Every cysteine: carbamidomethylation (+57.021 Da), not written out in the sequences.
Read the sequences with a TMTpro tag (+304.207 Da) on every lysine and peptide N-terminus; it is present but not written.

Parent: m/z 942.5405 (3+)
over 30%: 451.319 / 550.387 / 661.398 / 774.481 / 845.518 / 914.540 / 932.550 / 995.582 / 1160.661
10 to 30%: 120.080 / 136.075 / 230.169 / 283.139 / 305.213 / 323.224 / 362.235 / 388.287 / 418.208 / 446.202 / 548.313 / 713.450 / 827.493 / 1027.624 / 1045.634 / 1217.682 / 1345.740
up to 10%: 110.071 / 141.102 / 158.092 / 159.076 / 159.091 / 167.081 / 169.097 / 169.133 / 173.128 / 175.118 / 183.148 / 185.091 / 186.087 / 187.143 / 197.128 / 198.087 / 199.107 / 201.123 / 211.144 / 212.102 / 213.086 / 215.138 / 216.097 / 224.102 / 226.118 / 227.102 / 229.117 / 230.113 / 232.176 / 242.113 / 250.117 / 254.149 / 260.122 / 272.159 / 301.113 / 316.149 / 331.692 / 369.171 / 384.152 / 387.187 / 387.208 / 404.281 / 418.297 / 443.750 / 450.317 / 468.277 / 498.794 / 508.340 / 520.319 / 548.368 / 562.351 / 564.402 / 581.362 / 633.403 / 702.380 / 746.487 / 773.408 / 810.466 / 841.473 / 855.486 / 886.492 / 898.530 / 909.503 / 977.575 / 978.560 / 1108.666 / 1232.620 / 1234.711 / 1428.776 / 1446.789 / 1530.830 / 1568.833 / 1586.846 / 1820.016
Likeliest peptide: GWLLASLDGQTTGLIPANYVK
Confidence: confident
PTMs: only the fixed ones
Chemical formula: C118[13C]14H211N27[15N]4O36
Calculated monoisotopic mass: 2824.5984 Da
Backbone bonds with an ion: 18 of 20
Precursor neutral mass: 2824.600 Da
Matched peaks: 136.075 is imm(Y) | 141.102 is internal PA-CO | 158.092 is internal GQ-CO | 159.076 is internal AS | 159.091 is imm(W) | 169.097 is internal PA | 173.128 is internal SL-CO | 183.148 is internal IP-CO | 186.087 is internal GQ | 201.123 is internal SL | 211.144 is internal IP | 212.102 is internal QT-H2O | 229.117 is internal LD | 230.113 is internal QT | 242.113 is internal TTG-H2O | 254.149 is internal LAS-H2O | 260.122 is internal TTG | 272.159 is internal LAS | 283.139 is internal PAN | 301.113 is internal DGQ | 305.213 is whole tag | 316.149 is internal SLD | 362.235 is b1 | 387.187 is internal ASLD | 446.202 is internal PANY | 451.319 is y1 | 520.319 is a2 | 548.313 is b2 | 550.387 is y2 | 633.403 is a3 | 661.398 is b3 | 713.450 is y3 | 746.487 is a4 | 774.481 is b4 | 810.466 is y4-NH3 | 827.493 is y4 | 845.518 is b5 | 898.530 is y5 | 914.540 is b6-H2O | 932.550 is b6 | 978.560 is y6-NH3 | 995.582 is y6 | 1027.624 is b7-H2O | 1045.634 is b7 | 1108.666 is y7 | 1160.661 is b8 | 1217.682 is b9 | 1345.740 is b10 | 1428.776 is b11-H2O | 1446.789 is b11 | 1586.846 is b13-H2O

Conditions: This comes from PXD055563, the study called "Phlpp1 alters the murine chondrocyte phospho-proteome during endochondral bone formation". The sample under study is from Mus musculus. Recorded for this sample: material: chondrocytes; extract: total protein (unenriched); fraction: 11. Digest: trypsin. Measurements were performed with Orbitrap Fusion Lumos as the instrument.